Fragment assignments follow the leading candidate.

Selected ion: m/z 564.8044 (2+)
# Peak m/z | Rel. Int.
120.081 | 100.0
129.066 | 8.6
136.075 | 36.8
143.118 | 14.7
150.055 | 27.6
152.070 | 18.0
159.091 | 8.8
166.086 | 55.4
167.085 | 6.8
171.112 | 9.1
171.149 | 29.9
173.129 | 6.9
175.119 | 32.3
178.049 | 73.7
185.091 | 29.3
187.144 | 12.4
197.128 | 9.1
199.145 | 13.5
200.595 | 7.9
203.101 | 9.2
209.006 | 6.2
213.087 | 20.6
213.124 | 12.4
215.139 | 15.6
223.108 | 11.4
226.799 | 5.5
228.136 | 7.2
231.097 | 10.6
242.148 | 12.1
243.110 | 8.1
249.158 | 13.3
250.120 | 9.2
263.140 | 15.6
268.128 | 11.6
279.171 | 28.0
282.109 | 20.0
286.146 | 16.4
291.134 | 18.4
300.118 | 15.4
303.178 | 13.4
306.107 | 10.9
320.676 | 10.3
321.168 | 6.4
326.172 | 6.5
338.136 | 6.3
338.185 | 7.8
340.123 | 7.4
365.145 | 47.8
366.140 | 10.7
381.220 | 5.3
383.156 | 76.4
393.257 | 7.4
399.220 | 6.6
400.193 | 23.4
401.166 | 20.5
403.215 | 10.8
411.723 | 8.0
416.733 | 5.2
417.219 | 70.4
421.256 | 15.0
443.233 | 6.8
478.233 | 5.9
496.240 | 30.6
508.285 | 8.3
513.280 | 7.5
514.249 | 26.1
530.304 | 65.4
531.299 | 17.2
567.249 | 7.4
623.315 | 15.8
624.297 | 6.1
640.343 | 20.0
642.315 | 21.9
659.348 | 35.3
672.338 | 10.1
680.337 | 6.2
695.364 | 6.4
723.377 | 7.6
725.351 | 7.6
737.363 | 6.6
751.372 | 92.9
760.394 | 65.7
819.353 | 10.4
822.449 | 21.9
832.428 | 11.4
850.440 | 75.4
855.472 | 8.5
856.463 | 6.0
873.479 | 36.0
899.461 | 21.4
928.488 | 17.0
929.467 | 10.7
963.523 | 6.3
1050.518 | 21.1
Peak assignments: 166.086 = y1; 279.171 = y2; 171.112 = b2; 421.256 = b4; 508.285 = b5; 623.315 = b6; 751.372 = b7; 850.440 = b8; 963.523 = b9; 832.428 = b8-18; 143.118 = a2; 723.377 = a7; 822.449 = a8; 340.123 = HSD internal; 120.081 = immonium F
Candidate: GLLHSDQVLF (confidence 99%)
Modifications: none; Formula: C52H81N13O15; Calculated monoisotopic mass: 1127.5975 Da; Explained intensity: 25%; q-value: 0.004; Organism: Olea europaea; Neutral mass: 1127.594 Da; Cleavage: one end was not made by the enzyme; Order not fixed by the main ion series: G1-L2, L3-H4

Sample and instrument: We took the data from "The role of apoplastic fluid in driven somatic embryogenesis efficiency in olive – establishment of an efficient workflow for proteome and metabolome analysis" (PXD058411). Species: Olea europaea subsp. europaea. The sample: strain: cultivar Galega vulgar, embryogenic line; material: conditioned culture medium (secretome). The protease here was trypsin. The mass spectrometer was Orbitrap Exploris 240.